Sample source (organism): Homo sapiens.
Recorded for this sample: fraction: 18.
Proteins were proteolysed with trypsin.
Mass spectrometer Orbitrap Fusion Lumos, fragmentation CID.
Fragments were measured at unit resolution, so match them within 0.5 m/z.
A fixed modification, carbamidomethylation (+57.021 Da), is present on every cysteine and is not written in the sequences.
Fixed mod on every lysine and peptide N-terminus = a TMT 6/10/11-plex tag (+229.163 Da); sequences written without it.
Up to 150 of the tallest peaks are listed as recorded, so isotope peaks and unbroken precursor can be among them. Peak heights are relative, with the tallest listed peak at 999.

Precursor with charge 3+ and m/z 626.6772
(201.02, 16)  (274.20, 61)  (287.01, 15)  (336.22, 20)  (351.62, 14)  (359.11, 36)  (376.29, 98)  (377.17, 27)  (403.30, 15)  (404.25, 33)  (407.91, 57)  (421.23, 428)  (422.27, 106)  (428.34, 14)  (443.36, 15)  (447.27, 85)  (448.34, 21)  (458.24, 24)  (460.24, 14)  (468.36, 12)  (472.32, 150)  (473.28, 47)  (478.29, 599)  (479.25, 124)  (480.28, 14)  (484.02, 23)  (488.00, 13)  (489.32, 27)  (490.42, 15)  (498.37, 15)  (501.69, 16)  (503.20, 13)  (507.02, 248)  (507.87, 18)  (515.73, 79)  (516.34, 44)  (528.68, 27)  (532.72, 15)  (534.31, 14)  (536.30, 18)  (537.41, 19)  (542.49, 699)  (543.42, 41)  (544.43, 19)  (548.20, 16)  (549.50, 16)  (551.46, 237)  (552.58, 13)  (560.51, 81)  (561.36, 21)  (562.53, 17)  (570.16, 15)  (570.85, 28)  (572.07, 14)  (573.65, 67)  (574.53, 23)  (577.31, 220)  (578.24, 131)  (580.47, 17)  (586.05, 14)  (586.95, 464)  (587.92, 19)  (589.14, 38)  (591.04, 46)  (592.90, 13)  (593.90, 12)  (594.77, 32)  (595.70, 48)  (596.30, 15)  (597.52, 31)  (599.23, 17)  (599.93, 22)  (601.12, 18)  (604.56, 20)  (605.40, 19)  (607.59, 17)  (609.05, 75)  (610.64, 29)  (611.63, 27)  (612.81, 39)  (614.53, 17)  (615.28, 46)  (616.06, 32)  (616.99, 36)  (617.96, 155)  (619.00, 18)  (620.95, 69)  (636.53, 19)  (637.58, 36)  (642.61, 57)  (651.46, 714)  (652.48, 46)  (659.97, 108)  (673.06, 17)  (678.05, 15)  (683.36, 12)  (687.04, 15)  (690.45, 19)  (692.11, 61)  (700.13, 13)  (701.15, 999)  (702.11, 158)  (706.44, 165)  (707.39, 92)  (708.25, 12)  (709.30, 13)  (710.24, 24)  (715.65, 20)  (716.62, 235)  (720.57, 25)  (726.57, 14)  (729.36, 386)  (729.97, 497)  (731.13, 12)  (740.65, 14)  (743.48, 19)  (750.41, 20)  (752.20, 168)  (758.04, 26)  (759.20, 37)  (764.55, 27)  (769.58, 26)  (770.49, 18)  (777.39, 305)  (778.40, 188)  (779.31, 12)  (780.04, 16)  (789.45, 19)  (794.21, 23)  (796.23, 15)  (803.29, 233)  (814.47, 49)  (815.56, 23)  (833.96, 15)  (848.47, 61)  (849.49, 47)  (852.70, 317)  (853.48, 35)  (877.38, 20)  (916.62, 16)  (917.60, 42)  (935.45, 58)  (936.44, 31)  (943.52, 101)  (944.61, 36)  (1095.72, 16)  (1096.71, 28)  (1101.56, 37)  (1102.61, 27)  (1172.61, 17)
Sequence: ETLQLESAAEVGFVR - 99%
PTMs: only the fixed ones
Bonds covered: 11 of 14
From protein: DNA mismatch repair protein Msh2 (MSH2, P43246)
Protein's organism: Homo sapiens
Neutral mass: 1877.010 Da
Order taken from the database: T2-L5
Fragment matches: 701.15 b11^2 | 651.46 b10^2 | 542.49 b8-18^2 | 478.29 y4 | 586.95 b9^2 | 421.23 y3 | 729.36 b12^2 | 852.70 b14^2 | 777.39 y7 | 507.02 b7-18^2 | 551.46 b8^2 | 803.29 b13^2 | 577.31 y5 | 778.40 y7 isotope | 706.44 y6 | 472.32 b6^2 | 479.25 y4 isotope | 422.27 y3 isotope | 943.52 b6 | 707.39 y6 isotope | 515.73 b7^2 | 274.20 y2 | 848.47 y8 | 935.45 y9 | 814.47 b5 | 1101.56 b8 | 359.11 b1 | 944.61 b6 isotope | 404.25 y3-17 | 936.44 y9 isotope | 1102.61 b8 isotope | 815.56 b5 isotope